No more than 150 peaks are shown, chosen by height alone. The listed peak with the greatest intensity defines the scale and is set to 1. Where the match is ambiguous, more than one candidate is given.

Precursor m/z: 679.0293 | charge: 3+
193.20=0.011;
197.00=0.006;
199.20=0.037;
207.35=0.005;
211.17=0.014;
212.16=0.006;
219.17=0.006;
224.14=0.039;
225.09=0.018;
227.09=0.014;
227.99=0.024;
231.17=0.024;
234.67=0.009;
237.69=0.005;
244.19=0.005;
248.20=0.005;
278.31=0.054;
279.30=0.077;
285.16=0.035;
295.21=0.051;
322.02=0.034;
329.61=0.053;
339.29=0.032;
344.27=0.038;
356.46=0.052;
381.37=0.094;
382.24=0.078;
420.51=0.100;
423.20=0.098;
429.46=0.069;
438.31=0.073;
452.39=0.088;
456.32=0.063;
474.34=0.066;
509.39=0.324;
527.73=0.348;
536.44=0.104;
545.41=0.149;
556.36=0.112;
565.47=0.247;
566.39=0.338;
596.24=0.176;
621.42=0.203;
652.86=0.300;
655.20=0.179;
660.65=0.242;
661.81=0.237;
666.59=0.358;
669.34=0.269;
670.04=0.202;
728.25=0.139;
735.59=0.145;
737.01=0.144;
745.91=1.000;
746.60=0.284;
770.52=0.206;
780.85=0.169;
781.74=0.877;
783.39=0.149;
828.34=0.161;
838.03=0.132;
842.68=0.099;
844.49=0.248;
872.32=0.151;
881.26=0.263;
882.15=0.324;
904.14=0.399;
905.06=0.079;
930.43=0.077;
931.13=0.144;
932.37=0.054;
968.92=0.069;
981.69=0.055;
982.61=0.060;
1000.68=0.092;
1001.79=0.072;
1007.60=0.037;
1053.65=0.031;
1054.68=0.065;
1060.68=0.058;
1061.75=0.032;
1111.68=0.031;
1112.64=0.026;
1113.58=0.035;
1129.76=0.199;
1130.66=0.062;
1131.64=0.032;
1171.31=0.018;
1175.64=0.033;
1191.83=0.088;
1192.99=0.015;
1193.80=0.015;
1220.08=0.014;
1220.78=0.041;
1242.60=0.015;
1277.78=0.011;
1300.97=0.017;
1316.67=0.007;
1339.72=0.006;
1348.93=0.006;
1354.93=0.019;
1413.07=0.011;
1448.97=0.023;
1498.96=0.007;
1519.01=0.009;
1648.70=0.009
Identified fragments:
381.37: y3
452.39: y4
509.39: y5
566.39: y6
844.49: y8
1054.68: y10
527.73: y10++
652.86: y12++
745.91: y13++
781.74: y14++
838.03: y15++
931.13: y17++
621.42: y17+++
474.34: b5
545.41: b6
981.69: b9
1191.83: b11
735.59: b13++
737.01: y13-H2O++
456.32: b5-H2O
1060.68: b10-H2O
783.39: b15-H2O++
423.20: y8++ or b8++
596.24: y11++ or b11++
669.34: b12-H2O++ or b12-NH3++
828.34: b16++ or b8-NH3
1061.75: b10-H2O iso1
1192.99: b11 iso1
Suggested sequence: SSVSLAWNK[Label:13C(6)15N(2)]PIYDGGAPVR[Label:13C(6)15N(4)] (0.99)
Monoisotopic mass: 2034.0653 Da | Precursor error: +0.4 ppm | Cleavages seen: 11 of 18 | Protein's organism: Mus musculus | Residues whose order the peaks leave open: V3-S4, N8-K9, P10-I11, Y12-D13, P17-R19

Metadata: Sample origin: Mus musculus. Sample details: strain: C2; material: myotubes; treatment: electrical pulse stimulation 4 h; time: differentiation day 4; extract: streptavidin pull-down of biotinylated proteins; mixed conditions: BirA* control, BirA*-FLNc d18-21 with biotin, BirA*-FLNc d18-21 without biotin. Proteolytic enzyme: trypsin. Tandem mass spectra were obtained on LTQ Orbitrap Elite. MS2 resolution: low (0.5 m/z tolerance).